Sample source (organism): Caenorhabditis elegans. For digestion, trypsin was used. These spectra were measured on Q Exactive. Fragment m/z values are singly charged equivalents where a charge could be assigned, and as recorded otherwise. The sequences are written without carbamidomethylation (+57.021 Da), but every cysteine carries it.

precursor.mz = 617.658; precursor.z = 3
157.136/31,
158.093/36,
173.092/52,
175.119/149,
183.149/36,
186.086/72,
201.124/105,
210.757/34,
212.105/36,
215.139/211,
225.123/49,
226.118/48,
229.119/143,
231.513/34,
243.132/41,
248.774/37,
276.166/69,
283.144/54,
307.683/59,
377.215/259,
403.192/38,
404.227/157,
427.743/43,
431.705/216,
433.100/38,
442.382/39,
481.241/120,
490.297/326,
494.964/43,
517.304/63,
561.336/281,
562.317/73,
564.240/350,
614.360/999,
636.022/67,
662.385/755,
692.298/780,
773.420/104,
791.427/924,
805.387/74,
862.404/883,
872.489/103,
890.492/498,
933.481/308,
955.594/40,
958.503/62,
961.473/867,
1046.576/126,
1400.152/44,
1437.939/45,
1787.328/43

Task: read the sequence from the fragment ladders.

Precursor m/z 617.658 at 3+ works out to 1849.952 Da neutral mass.

y series, C-terminal end first, starting from the mass of water plus a proton (19.018):
y1 175.119: +156.101 = R
y2 276.166: +101.047 = T
y3 377.215: +101.049 = T
y4 490.297: +113.082 = L/I
y5 561.336: +71.039 = A
y6 662.385: +101.049 = T
y7 791.427: +129.042 = E
y8 890.492: +99.065 = V
y 1046.576: +156.084 = possibly R, or G + V
The gap from the last y ion to the whole peptide (MH+) is 804.38, which corresponds to an unresolved gap

b series, N-terminal residue first, counted from a proton (1.007):
b 564.240: +563.233 = an unresolved gap
b 692.298: +128.058 = Q
b 805.387: +113.089 = L/I
b 862.404: +57.017 = G
b 961.473: +99.069 = V

These steps get as far as [563.233 Da]QLGVVETALTTR, leaving the gaps open. L stands for leucine or isoleucine, which have the same mass.

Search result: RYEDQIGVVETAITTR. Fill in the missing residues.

RYED weighs 563.234, for the gap of 563.233.
Whole peptide: calculated 1849.953 Da, measured 1849.952.

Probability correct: 99%
Fragment matches: 158.093 [y1-NH3] | 173.092 [internal-TA] | 175.119 [y1] | 201.124 [internal-VE-CO] | 215.139 [internal-IT] | 229.119 [internal-VE] | 276.166 [y2] | 377.215 [y3] | 403.192 [b6 2+] | 431.705 [b7 2+] | 481.241 [b8 2+] | 490.297 [y4] | 561.336 [y5] | 564.240 [b4] | 662.385 [y6] | 692.298 [b5] | 773.420 [y7-H2O] | 791.427 [y7] | 805.387 [b6] | 862.404 [b7] | 872.489 [y8-H2O] | 890.492 [y8] | 933.481 [a8] | 961.473 [b8] | 1046.576 [y10]